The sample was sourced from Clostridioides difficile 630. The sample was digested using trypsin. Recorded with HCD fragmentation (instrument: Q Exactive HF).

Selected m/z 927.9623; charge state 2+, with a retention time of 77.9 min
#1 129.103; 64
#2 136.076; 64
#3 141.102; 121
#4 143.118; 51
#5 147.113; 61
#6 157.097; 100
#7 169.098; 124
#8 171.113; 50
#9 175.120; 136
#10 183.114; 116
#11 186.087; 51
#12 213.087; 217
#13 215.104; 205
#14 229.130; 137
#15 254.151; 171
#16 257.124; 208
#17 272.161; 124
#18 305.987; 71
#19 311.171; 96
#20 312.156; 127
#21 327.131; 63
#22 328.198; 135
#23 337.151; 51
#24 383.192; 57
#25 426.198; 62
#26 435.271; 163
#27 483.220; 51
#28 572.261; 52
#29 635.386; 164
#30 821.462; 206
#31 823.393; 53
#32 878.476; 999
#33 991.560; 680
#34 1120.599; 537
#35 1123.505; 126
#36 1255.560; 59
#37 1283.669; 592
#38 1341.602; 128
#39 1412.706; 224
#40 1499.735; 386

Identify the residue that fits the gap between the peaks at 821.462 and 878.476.
Subtraction gives 57.014, which matches the residue mass of glycine (G) (57.021).

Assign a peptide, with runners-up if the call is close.
VGAGASEYELGGETVLFR [high, 99%]

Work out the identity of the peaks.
[(129.10, "a2"), (136.08, "imm Y"), (143.12, "int. LG-CO"), (157.10, "b2"), (171.11, "int. LG"), (175.12, "y1"), (186.09, "int. GAG"), (257.12, "int. GAGA"), (435.27, "y3"), (572.26, "b7"), (635.39, "y5"), (821.46, "y7"), (878.48, "y8"), (991.56, "y9"), (1120.60, "y10"), (1283.67, "y11"), (1412.71, "y12"), (1499.74, "y13")]

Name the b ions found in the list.
b2 and b7.

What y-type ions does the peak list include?
y1, y3, y5, y7, y8, y9, y10, y11, y12 and y13.